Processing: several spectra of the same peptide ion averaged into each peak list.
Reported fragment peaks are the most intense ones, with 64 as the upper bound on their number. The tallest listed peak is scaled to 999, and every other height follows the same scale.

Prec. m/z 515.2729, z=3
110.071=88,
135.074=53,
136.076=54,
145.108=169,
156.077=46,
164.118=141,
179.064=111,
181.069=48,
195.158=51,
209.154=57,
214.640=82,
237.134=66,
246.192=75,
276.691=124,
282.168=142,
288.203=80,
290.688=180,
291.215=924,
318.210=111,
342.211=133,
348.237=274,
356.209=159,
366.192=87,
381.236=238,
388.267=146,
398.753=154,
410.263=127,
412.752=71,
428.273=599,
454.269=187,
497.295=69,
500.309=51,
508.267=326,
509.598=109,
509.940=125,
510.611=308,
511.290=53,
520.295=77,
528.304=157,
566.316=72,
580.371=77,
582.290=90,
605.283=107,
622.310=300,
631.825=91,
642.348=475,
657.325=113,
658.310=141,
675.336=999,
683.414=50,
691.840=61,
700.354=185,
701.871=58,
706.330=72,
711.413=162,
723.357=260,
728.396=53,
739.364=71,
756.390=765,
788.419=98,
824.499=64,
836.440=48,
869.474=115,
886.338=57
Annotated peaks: y4 (675.336); y1 (291.215); b5 (756.390); y2 (428.273); b4 (642.348); b2 (381.236); whole tag (145.108); b3 (528.304); b1 (282.168); y4-NH3 (658.310); y2-H2O (410.263); parent-NH3+++ isotope (509.940); b6 (869.474); y4-H2O (657.325); parent-NH3+++ (509.598); y5 (788.419); y9++ (631.825); y8++ (582.290); immonium H (110.071); y2++ (214.640); b5-NH3 (739.364); y3-H2O (497.295); a5 (728.396); a3 (500.309)
Candidate: [iTRAQ4plex]-HVFNNIC[Carbamidomethyl]SHK[iTRAQ4plex]
ID confidence: confident, 99%
PTMs: an iTRAQ 4-plex tag on the N-terminus, carbamidomethylation on C7 and an iTRAQ 4-plex tag on K10
Formula: C62[13C]6H106N20[15N]2O17S
Intensity explained: 55%
Residues the ladder does not order: C7-S8

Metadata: The sample is from Plasmodium falciparum. Fragmentation was carried out by HCD.